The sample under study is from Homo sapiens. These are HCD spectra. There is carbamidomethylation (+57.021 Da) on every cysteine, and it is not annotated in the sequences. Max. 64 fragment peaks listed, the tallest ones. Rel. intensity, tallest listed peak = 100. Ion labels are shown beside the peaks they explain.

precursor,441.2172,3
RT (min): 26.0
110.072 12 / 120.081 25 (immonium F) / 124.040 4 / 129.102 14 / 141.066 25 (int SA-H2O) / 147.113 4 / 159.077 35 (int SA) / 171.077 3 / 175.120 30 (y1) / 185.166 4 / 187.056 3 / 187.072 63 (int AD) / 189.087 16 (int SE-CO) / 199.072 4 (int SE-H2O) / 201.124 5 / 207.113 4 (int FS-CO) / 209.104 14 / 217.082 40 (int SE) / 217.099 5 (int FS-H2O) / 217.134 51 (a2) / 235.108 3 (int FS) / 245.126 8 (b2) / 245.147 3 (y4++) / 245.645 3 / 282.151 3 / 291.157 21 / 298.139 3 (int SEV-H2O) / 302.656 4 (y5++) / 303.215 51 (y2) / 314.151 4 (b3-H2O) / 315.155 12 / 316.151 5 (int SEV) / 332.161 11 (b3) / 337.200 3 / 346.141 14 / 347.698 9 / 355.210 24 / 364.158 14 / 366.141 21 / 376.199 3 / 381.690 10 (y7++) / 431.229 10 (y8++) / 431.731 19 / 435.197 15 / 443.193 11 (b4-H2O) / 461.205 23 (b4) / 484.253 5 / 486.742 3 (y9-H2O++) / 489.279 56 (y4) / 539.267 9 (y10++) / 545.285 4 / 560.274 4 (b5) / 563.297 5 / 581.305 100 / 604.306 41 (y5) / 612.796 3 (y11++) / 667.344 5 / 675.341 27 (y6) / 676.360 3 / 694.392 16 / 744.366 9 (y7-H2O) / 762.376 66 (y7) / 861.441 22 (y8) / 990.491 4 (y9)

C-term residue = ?
It is arginine (R).

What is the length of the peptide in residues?
The peptide is 12 residues long.

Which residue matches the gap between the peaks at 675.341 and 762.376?
The distance between the peaks is 87.035, which fits the residue mass of serine (S), 87.032.

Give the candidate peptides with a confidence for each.
PFSEVSADGEKR
How sure: near certain, 99%